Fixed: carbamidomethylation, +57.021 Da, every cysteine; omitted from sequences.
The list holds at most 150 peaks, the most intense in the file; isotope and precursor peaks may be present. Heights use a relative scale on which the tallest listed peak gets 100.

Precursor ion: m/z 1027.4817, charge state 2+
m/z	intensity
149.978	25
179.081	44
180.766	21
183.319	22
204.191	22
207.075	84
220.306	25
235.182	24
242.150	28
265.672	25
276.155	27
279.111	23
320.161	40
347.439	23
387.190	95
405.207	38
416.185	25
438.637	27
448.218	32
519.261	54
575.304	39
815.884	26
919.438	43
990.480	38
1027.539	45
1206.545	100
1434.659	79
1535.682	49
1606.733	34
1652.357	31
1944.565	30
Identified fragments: y11 = 1206.545, y3-H2O = 387.190, b1 = 207.075, y13 = 1434.659, b4 = 519.261, a1 = 179.081, y8 = 919.438, b2 = 320.161, y5 = 575.304, y9 = 990.480, y15 = 1606.733, b3 = 448.218, IQ internal = 242.150, y2 = 276.155
Shortlist:
- (+43.01)-YIQATDLSEASQEAVEEK | very likely
Modifications: carbamylation on the N-terminus
Formula: C86H136N22O36
Precursor error: +0.0 ppm
Cleavages seen: 10 of 17
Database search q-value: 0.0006
Residues whose order the peaks leave open: D6-L7, S8-E9, S11-E13, A14-E16, E17-K18

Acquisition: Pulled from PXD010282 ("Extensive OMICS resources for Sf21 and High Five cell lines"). Species in the dataset: Spodoptera frugiperda and Trichoplusia ni. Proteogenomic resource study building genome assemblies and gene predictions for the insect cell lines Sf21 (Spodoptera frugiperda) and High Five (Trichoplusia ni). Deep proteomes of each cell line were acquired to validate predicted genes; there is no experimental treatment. The sample: strain: High Five; material: cells; extract: tryptic peptides, high pH reversed-phase prefractionated; method: MaxQuant Andromeda peak list, HCD FTMS. The peptides result from digestion with trypsin. Note that fragments of known charge are reported as if singly charged.